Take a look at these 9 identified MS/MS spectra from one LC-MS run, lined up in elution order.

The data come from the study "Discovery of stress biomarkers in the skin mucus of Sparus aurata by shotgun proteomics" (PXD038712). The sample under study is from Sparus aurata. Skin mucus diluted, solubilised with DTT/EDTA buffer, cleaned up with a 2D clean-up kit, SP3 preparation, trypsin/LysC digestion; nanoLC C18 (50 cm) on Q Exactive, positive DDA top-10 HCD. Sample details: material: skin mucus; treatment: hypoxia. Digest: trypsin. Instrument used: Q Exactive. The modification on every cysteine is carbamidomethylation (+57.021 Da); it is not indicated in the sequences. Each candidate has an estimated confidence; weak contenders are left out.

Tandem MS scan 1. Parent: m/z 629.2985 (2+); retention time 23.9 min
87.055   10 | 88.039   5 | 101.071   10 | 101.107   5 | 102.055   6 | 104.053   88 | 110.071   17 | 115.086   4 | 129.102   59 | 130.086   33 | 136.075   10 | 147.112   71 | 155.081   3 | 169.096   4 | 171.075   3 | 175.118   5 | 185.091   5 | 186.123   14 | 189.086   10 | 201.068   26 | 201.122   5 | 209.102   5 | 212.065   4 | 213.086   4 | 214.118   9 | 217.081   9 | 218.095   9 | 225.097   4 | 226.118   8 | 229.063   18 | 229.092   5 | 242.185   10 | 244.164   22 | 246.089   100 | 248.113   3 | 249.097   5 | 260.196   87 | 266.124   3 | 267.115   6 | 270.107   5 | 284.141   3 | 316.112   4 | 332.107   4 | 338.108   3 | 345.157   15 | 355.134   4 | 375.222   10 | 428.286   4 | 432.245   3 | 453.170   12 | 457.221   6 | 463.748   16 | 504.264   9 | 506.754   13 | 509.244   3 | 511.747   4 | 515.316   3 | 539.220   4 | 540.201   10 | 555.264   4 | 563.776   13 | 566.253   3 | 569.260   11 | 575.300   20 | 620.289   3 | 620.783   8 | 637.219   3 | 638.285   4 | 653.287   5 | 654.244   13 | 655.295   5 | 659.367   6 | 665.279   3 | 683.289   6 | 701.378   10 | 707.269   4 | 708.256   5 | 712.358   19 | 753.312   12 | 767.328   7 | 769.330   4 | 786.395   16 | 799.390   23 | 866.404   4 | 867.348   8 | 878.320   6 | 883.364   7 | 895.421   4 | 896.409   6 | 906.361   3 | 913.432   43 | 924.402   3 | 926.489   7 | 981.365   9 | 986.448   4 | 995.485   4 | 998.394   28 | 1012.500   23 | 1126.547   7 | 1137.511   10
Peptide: SEDPQGESPAIK 0.99
Peak annotations: 88.039 (Imm-D), 101.071 (Imm-Q), 101.107 (Imm-K), 102.055 (Imm-E), 129.102 (y(1)-H2O), 130.086 (y(1)-NH3), 147.112 (y(1)), 189.086 (a(2)), 217.081 (b(2)), 242.185 (y(2)-H2O), 260.196 (y(2)), 332.107 (b(3)), 428.286 (y(4)), 463.748 (y(9)(2+)), 515.316 (y(5)), 620.289 (precursor-H2O(2+)), 620.783 (precursor-NH3(2+)), 701.378 (y(7)), 926.489 (y(9)), 998.394 (b(10))

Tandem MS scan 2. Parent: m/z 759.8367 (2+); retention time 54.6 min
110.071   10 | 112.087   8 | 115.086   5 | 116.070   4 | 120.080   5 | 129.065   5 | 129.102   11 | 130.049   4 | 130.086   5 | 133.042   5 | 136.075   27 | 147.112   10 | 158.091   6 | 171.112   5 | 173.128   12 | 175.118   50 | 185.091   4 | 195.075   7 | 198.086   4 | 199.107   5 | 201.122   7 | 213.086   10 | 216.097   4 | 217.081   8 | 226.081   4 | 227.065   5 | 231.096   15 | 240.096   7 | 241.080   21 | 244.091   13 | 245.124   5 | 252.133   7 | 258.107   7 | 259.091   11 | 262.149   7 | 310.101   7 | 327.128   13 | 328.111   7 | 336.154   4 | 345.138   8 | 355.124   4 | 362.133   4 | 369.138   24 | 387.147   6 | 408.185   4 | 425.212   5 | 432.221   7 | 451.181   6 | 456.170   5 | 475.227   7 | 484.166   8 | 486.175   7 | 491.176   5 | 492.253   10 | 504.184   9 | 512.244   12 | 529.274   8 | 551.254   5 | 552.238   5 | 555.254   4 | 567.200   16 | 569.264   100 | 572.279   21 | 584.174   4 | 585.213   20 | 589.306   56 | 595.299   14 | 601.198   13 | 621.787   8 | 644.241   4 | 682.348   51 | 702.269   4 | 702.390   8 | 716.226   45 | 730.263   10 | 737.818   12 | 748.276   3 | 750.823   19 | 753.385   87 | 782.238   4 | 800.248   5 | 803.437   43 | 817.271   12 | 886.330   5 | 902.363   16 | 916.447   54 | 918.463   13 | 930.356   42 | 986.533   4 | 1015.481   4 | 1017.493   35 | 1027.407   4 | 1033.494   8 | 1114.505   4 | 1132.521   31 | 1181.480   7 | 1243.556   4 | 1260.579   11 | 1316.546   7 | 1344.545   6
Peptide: EEQDTYAIGSYSR 0.99
Peak annotations: 112.087 (Imm-R-NH3), 136.075 (Imm-Y), 158.091 (y(1)-NH3), 171.112 (IG internal), 175.118 (y(1)), 216.097 (QD-CO internal), 217.081 (DT internal), 231.096 (a(2)), 240.096 (EQ-H2O internal), 241.080 (b(2)-H2O), 244.091 (QD internal), 245.124 (y(2)-NH3), 258.107 (EQ internal), 259.091 (b(2)), 262.149 (y(2)), 327.128 (QDT-H2O internal), 336.154 (TYA internal), 345.138 (QDT internal), 369.138 (b(3)-H2O), 387.147 (b(3)), 408.185 (y(3)-NH3), 425.212 (y(3)), 451.181 (DTYA internal), 484.166 (b(4)-H2O), 512.244 (y(4)), 551.254 (y(5)-H2O), 552.238 (y(5)-NH3), 569.264 (y(5)), 585.213 (b(5)-H2O), 621.787 (y(11)-H2O(2+)), 682.348 (y(6)), 748.276 (b(6)-H2O), 750.823 (precursor-H2O(2+)), 753.385 (y(7)), 916.447 (y(8)), 1017.493 (y(9)), 1114.505 (y(10)-H2O), 1132.521 (y(10)), 1243.556 (y(11)-NH3), 1260.579 (y(11)), 1344.545 (b(12))

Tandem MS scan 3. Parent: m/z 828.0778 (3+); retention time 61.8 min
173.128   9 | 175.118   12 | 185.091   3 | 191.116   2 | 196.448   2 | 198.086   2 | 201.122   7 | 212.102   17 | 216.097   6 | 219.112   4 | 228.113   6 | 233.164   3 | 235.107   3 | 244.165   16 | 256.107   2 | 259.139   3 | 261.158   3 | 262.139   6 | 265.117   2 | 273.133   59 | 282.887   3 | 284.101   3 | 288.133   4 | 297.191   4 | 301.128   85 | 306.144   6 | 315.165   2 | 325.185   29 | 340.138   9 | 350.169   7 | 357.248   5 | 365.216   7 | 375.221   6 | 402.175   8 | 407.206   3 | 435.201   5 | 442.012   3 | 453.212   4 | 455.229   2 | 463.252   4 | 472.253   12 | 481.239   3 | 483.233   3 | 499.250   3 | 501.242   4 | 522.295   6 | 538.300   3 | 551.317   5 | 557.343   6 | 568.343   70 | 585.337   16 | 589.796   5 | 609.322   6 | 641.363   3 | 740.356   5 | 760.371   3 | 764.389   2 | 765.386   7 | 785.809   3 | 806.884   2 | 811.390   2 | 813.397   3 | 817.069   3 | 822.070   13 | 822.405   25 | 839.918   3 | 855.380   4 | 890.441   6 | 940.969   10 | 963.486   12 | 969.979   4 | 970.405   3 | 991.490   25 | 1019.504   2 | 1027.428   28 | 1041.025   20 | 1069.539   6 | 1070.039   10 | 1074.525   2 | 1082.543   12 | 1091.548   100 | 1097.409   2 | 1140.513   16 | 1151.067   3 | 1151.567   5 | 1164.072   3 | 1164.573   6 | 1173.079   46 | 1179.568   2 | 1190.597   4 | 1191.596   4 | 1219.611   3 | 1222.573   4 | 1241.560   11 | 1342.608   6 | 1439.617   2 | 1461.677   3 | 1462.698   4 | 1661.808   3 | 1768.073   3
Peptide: HYTVTTTTVTREEPNTEFVTR 0.98
Peak annotations: 175.118 (y(1)), 198.086 (NT-H2O internal), 212.102 (PN internal), 216.097 (NT internal), 259.139 (y(2)-NH3), 265.117 (YT internal), 273.133 (a(2)), 301.128 (b(2)), 402.175 (b(3)), 483.233 (b(4)-H2O), 501.242 (b(4)), 760.371 (b(13)(2+)), 822.070 (precursor-H2O(3+)), 822.405 (precursor-NH3(3+)), 839.918 (y(14)(2+)), 890.441 (y(15)(2+)), 940.969 (y(16)(2+)), 963.486 (y(8)), 991.490 (y(17)(2+)), 1041.025 (y(18)(2+)), 1074.525 (y(9)-H2O), 1082.543 (y(19)-H2O(2+)), 1091.548 (y(19)(2+)), 1164.072 (y(20)-H2O(2+)), 1164.573 (y(20)-NH3(2+)), 1173.079 (y(20)(2+)), 1461.677 (y(12)-NH3), 1661.808 (y(14)-NH3)
Likely interfering peptide: SLNTTLGDDEYTTAR (2+), giving 201.122 (b(2)), 315.165 (b(3)), 740.356 (y(6)), 855.380 (y(7)), 970.405 (y(8)), 1027.428 (y(9)), 1140.513 (y(10)), 1241.560 (y(11)), 1342.608 (y(12))

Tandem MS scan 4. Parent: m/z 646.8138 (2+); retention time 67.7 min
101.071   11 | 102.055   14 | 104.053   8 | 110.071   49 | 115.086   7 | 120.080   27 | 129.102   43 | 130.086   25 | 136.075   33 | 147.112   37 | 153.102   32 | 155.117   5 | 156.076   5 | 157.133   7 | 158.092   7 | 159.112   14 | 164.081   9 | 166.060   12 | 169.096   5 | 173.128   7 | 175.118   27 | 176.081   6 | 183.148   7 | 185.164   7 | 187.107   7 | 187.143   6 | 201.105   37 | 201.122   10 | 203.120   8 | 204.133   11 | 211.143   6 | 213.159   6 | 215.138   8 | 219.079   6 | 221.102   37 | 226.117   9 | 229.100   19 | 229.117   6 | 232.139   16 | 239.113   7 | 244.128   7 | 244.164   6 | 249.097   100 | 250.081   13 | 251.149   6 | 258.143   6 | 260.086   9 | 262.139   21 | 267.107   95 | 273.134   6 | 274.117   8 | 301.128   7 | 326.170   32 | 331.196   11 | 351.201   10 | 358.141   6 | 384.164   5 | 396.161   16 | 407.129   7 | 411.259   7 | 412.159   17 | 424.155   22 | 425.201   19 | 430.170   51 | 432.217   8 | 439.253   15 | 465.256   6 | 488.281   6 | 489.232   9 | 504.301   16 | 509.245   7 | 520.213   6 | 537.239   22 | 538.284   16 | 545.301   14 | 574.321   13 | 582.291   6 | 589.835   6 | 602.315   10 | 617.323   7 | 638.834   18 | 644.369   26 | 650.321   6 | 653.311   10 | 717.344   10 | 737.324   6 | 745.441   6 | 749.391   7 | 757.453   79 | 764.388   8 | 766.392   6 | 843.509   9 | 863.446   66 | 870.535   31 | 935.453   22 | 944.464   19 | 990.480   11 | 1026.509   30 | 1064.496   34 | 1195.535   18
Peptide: EHYPLDLYDK 0.99
Peak annotations: 102.055 (a(1)), 110.071 (Imm-H), 129.102 (y(1)-H2O), 130.086 (y(1)-NH3), 136.075 (Imm-Y), 147.112 (y(1)), 239.113 (a(2)), 244.128 (y(2)-H2O), 249.097 (b(2)-H2O), 262.139 (y(2)), 267.107 (b(2)), 326.170 (PLD internal), 412.159 (b(3)-H2O), 425.201 (y(3)), 430.170 (b(3)), 439.253 (PLDL internal), 489.232 (YPLD internal), 538.284 (y(4)), 582.291 (y(9)(2+)), 602.315 (PLDLY internal), 653.311 (y(5)), 717.344 (PLDLYD internal), 737.324 (b(6)-H2O), 766.392 (y(6)), 863.446 (y(7)), 1026.509 (y(8))

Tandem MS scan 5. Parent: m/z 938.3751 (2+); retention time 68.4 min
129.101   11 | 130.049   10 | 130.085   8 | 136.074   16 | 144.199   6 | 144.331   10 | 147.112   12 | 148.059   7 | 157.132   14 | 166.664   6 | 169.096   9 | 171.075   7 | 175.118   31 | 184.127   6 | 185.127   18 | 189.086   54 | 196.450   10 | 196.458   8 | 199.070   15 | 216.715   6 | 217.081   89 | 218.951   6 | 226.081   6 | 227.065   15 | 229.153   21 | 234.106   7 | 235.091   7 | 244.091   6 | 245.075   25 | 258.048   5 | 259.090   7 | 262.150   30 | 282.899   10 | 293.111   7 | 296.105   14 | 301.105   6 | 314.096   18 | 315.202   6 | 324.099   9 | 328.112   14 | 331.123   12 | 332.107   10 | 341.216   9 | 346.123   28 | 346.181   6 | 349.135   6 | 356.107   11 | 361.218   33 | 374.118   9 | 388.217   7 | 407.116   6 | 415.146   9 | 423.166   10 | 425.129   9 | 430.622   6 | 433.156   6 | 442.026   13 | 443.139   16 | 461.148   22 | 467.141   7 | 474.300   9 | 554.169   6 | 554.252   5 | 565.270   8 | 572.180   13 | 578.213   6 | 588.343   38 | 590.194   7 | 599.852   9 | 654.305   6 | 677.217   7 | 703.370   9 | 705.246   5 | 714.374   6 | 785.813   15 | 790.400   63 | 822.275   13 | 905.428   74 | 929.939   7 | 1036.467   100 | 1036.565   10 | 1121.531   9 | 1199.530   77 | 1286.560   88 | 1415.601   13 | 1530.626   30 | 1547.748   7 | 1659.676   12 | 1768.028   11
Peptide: SEEDESYMDSDNIVSR 0.90
Peak annotations: 136.074 (Imm-Y), 175.118 (y(1)), 189.086 (a(2)), 199.070 (b(2)-H2O), 217.081 (b(2)), 227.065 (ED-H2O internal), 245.075 (ED internal), 259.090 (EE internal), 262.150 (y(2)), 314.096 (DES-H2O internal), 328.112 (b(3)-H2O), 332.107 (DES internal), 346.123 (b(3)), 356.107 (EED-H2O internal), 361.218 (y(3)), 374.118 (EED internal), 433.156 (a(4)), 443.139 (b(4)-H2O), 461.148 (b(4)), 474.300 (y(4)), 572.180 (b(5)-H2O), 588.343 (y(5)), 590.194 (b(5)), 677.217 (b(6)), 703.370 (y(6)), 790.400 (y(7)), 822.275 (b(7)-H2O), 905.428 (y(8)), 1036.467 (y(9)), 1199.530 (y(10)), 1286.560 (y(11)), 1415.601 (y(12)), 1530.626 (y(13)), 1659.676 (y(14))

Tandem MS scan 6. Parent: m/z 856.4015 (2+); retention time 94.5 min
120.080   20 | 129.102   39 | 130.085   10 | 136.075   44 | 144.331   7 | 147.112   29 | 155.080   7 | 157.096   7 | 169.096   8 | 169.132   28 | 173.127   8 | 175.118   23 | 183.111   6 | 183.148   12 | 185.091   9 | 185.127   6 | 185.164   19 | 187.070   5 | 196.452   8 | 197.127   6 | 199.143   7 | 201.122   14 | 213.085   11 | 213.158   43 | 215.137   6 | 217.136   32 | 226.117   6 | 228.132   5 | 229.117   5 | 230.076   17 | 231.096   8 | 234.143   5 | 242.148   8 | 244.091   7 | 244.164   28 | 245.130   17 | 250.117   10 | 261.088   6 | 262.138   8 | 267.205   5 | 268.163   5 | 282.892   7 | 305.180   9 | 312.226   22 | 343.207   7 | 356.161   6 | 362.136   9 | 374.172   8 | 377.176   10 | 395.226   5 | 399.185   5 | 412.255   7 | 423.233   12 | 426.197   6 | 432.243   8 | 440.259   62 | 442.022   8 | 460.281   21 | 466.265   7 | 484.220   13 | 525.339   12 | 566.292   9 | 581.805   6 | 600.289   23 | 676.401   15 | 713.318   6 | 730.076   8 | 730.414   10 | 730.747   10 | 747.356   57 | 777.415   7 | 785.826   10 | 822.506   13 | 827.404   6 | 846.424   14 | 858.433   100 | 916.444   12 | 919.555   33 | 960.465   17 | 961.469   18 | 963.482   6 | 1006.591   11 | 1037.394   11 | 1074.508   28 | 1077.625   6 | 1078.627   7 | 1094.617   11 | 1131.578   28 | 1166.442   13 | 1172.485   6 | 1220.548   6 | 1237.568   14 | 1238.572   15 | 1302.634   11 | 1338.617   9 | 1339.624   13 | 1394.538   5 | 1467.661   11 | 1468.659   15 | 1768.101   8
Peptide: LMETYNNVFCPPAR 0.99
Peak annotations: 120.080 (Imm-F), 136.075 (Imm-Y), 175.118 (y(1)), 217.136 (a(2)), 245.130 (b(2)), 343.207 (y(3)), 356.161 (b(3)-H2O), 362.136 (MET internal), 374.172 (b(3)), 423.233 (y(4)-NH3), 440.259 (y(4)), 600.289 (y(5)), 747.356 (y(6)), 846.424 (y(7)), 960.465 (y(8)), 961.469 (y(8) 13C), 1074.508 (y(9)), 1220.548 (y(10)-NH3), 1237.568 (y(10)), 1238.572 (y(10) 13C), 1338.617 (y(11)), 1339.624 (y(11) 13C), 1467.661 (y(12)), 1468.659 (y(12) 13C)

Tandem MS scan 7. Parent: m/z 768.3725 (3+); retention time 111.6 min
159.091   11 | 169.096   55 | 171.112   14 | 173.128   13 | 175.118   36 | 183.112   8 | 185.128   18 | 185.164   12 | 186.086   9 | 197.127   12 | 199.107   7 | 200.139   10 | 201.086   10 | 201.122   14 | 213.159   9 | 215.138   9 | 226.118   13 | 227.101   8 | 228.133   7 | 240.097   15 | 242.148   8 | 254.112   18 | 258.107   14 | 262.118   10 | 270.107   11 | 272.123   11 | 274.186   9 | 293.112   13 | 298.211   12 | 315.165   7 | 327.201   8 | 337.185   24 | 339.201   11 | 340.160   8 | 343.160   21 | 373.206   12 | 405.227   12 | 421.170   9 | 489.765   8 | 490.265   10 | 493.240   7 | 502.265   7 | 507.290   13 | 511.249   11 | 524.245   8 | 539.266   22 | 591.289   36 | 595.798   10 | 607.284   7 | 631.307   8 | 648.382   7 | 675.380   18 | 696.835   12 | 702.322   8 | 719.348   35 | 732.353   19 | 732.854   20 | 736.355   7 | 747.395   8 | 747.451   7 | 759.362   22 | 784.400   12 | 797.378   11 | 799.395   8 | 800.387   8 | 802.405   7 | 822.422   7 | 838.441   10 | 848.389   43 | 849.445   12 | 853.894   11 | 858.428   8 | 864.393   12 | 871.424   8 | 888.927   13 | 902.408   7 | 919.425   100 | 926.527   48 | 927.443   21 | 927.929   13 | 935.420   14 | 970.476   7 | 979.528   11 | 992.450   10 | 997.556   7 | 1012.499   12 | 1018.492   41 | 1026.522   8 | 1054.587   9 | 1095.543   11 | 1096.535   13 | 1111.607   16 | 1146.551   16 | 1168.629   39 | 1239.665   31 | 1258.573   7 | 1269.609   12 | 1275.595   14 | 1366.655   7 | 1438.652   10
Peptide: SSPAPAP(ox)AGLYEQVAEQGEMVR 0.85; alternatively SSPAP(ox)APAGLYEQVAEQGEMVR 0.15
Same sequence; the site is what is uncertain.
Peak annotations for the leading candidate: 175.118 (y(1)), 242.148 (AGL internal), 254.112 (b(3)-H2O), 272.123 (b(3)), 274.186 (y(2)), 315.165 (a(4)), 337.185 (PAPA internal), 343.160 (b(4)), 405.227 (y(3)), 421.170 (YEQ internal), 493.240 (b(6)-H2O), 511.249 (b(6)), 591.289 (y(5)), 702.322 (y(6)-NH3), 719.348 (y(6)), 848.389 (y(7)), 902.408 (y(8)-NH3), 919.425 (y(8)), 1018.492 (y(9)), 1146.551 (y(10)), 1258.573 (y(11)-NH3), 1275.595 (y(11)), 1366.655 (b(14)-H2O), 1438.652 (y(12))

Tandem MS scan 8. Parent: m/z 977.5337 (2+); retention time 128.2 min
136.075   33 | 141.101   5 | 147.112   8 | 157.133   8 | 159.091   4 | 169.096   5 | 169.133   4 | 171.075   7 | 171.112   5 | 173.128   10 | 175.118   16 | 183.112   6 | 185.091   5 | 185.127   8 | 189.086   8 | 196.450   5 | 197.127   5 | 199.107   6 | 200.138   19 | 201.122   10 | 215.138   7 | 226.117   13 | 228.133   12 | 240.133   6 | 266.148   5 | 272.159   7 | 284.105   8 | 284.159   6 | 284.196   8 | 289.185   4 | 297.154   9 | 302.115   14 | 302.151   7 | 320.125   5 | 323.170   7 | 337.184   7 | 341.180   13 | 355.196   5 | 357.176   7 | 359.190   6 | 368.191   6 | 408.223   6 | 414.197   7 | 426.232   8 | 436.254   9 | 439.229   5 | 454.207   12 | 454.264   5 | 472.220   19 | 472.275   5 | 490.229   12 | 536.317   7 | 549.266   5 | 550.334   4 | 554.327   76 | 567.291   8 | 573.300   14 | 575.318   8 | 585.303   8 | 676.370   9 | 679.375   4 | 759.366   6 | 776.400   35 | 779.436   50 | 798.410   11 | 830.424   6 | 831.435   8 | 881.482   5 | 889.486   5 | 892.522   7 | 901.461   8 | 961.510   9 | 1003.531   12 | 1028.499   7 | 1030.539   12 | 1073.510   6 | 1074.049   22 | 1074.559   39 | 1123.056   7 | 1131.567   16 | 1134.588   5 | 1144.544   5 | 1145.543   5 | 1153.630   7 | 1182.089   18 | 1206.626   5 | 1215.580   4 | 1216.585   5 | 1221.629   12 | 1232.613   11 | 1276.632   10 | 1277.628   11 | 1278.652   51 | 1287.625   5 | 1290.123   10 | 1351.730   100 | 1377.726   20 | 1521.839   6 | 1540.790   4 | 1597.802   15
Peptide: MSTIGIPTGGFLPQPPAAAK 0.90
Peak annotations: 147.112 (y(1)), 200.138 (y(2)-H2O), 201.122 (y(2)-NH3), 240.133 (PAA internal), 266.148 (PPA internal), 272.159 (y(3)-NH3), 284.196 (IGI internal), 289.185 (y(3)), 302.115 (b(3)-H2O), 320.125 (b(3)), 323.170 (PQP internal), 337.184 (PPAA internal), 359.190 (STIG internal), 408.223 (PPAAA internal), 436.254 (LPQP internal), 472.220 (b(5)-H2O), 490.229 (b(5)), 554.327 (y(6)), 573.300 (PTGGFL internal), 585.303 (b(6)-H2O), 676.370 (y(14)(2+)), 779.436 (y(8)), 892.522 (y(9)), 1153.630 (y(12)), 1351.730 (y(14)), 1521.839 (y(16))

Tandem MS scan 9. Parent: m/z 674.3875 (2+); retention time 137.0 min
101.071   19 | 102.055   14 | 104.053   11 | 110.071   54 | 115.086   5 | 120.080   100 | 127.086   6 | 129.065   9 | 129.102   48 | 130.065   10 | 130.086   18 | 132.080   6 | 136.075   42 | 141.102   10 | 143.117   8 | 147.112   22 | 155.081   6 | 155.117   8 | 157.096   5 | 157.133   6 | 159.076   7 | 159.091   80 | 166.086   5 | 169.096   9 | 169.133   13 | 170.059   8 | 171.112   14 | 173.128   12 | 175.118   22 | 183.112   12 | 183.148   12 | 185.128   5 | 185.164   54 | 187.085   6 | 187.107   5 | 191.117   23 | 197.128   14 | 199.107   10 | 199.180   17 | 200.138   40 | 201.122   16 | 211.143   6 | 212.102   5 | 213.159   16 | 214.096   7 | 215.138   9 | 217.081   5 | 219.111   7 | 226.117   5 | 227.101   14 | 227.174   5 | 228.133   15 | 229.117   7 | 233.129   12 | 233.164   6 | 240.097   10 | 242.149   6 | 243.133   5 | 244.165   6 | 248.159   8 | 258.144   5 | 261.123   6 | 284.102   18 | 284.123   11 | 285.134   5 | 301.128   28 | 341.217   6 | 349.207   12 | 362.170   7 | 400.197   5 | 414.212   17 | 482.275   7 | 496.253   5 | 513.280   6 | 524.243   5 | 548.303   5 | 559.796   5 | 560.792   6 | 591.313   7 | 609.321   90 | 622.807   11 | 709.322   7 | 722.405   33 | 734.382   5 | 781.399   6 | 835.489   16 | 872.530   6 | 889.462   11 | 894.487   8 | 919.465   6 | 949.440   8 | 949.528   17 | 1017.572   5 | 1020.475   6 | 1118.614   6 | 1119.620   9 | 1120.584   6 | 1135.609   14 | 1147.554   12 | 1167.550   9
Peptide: LVWNLLPYTTK 0.99
Peak annotations: 129.102 (y(1)-H2O), 130.086 (y(1)-NH3), 136.075 (Imm-Y), 147.112 (y(1)), 159.091 (Imm-W), 185.164 (a(2)), 213.159 (b(2)), 248.159 (y(2)), 341.217 (NLL internal), 349.207 (y(3)), 362.170 (PYT internal), 400.197 (VWN internal), 414.212 (WNL internal), 496.253 (b(4)-NH3), 513.280 (b(4)), 559.796 (y(9)-NH3(2+)), 591.313 (y(5)-H2O), 609.321 (y(5)), 722.405 (y(6)), 835.489 (y(7)), 949.528 (y(8)), 1135.609 (y(9))